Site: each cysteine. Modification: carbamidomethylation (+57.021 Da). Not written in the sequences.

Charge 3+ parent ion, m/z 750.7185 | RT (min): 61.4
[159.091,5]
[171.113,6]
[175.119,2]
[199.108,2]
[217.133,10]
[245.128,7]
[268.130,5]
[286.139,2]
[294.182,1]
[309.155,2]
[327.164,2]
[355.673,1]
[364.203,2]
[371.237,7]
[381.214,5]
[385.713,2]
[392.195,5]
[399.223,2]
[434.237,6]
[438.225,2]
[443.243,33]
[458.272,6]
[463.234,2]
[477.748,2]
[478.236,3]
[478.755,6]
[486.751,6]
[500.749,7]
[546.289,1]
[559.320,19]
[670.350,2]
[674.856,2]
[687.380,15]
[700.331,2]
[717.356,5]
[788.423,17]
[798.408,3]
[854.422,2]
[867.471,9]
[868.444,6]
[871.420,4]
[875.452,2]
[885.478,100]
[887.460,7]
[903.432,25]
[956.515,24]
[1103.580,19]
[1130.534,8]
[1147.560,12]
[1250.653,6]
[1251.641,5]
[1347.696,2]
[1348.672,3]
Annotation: 175.119: y1, 371.237: y3, 458.272: y4, 559.320: y5, 687.380: y6, 788.423: y7, 885.478: y8, 443.243: y8^2, 956.515: y9, 478.755: y9^2, 1103.580: y10, 1250.653: y11, 1347.696: y12, 286.139: b3, 399.223: b4, 546.289: b5, 717.356: b7, 903.432: b8, 1147.560: b10, 670.350: y6-NH3, 385.713: y7-H2O^2, 867.471: y8-H2O, 868.444: y8-NH3, 434.237: y8-H2O^2, 268.130: b3-H2O, 381.214: b4-H2O, 700.331: b7-NH3, 1130.534: b10-NH3, 171.113: int(PT-CO), 199.108: int(PT), 217.133: int(PF-CO), 245.128: int(PF), 309.155: int(PTQ-H2O), 327.164: int(PTQ), 392.195: int(PFF), 463.234: int(PFFA), 159.091: W immonium
Putative peptide: SPTIFGNWPFFAPTQTSPVR [secure]
Monoisotopic mass: 2249.1269 Da; Precursor mass error: +3.0 ppm; Intensity explained: 88%; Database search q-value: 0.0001; Source protein: Uncharacterized protein (NEZAVI_LOCUS11039, A0A9P0MP64); Position in protein: 2402-2421; Organism: Nezara viridula; Order not fixed by the main ion series: S1-T3, G6-N7, P18-V19

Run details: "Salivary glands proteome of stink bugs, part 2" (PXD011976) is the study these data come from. organism=Nezara viridula. Recorded for this sample: material: salivary glands; sex and stage: mature female; extract: soluble protein extract, trypsin digest. Digestion was done with trypsin. Spectra were acquired on Q Exactive Plus.